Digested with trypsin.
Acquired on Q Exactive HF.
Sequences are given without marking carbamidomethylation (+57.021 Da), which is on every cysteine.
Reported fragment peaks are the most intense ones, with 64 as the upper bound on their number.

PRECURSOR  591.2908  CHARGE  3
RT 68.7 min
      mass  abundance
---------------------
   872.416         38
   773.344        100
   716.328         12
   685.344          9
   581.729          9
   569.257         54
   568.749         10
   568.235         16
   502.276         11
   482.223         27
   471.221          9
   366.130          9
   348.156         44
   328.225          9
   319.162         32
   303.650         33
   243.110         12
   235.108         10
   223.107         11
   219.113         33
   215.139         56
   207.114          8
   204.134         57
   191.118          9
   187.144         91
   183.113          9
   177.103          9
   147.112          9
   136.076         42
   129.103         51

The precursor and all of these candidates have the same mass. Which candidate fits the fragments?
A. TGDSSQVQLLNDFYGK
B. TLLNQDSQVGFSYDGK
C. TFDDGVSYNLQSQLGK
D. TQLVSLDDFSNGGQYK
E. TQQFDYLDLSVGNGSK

(B)

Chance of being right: 0.99
Fragment annotation: 129.103 y1-H2O, 136.076 imm. Y, 147.112 y1, 187.144 a2, 204.134 y2, 207.114 internal FS-CO, 215.139 b2, 235.108 internal FS, 243.110 internal NQ, 319.162 y3, 328.225 b3, 366.130 internal SYD, 471.221 internal LNQD, 482.223 y4, 569.257 y5, 685.344 b6, 716.328 y6, 773.344 y7, 872.416 y8